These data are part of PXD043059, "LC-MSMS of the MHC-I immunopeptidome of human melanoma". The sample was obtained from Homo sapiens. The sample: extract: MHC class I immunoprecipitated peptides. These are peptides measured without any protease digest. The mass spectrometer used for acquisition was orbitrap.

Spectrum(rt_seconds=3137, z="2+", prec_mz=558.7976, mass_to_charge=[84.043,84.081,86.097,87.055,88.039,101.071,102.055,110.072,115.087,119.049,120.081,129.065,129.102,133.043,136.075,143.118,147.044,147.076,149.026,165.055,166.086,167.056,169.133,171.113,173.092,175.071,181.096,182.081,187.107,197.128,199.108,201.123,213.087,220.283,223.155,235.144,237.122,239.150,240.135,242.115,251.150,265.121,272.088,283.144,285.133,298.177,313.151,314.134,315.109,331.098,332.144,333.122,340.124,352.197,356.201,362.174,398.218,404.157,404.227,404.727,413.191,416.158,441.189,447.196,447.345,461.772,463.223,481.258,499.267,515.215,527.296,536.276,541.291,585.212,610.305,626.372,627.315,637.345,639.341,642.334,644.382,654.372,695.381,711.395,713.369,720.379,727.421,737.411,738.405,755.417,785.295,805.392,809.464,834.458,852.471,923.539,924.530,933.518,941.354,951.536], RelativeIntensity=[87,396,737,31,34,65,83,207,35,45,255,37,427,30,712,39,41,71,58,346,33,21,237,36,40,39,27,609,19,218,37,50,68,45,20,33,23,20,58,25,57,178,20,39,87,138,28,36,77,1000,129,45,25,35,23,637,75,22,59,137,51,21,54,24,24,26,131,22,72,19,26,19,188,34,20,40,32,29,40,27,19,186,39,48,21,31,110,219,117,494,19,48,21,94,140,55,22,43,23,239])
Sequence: KQFHLTPVM[Oxidation] - 99%
Mods: oxidation on M9; Formula: C51H81N13O13S; Calculated monoisotopic mass: 1115.5798 Da; Share of listed intensity explained: 47%; Cleavages seen: 6 of 8; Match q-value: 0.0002; From protein: Glycylpeptide N-tetradecanoyltransferase 1 (NMT1, P30419); Species: Homo sapiens
Peak assignments:
* 265.121 = y(2)
* 362.174 = y(3)
* 463.223 = y(4)
* 713.369 = y(6)
* 404.227 = b(3)
* 541.291 = b(4)
* 654.372 = b(5)
* 755.417 = b(6)
* 852.471 = b(7)
* 951.536 = b(8)
* 102.055 = y(1)-CH4SO
* 201.123 = y(2)-CH4SO
* 298.177 = y(3)-CH4SO
* 239.150 = b(2)-H2O
* 240.135 = b(2)-NH3
* 637.345 = b(5)-NH3
* 737.411 = b(6)-H2O
* 834.458 = b(7)-H2O
* 933.518 = b(8)-H2O
* 626.372 = a(5)
* 727.421 = a(6)
* 923.539 = a(8)
* 352.197 = internal-HLT
* 398.218 = internal-FHL
* 413.191 = internal-QFH
* 499.267 = internal-FHLT
* 84.043 = imm(Q-NH3)
* 84.081 = imm(K-NH3)
* 86.097 = imm(L/I)
* 101.071 = imm(Q)
* 110.072 = imm(H)
* 120.081 = imm(F)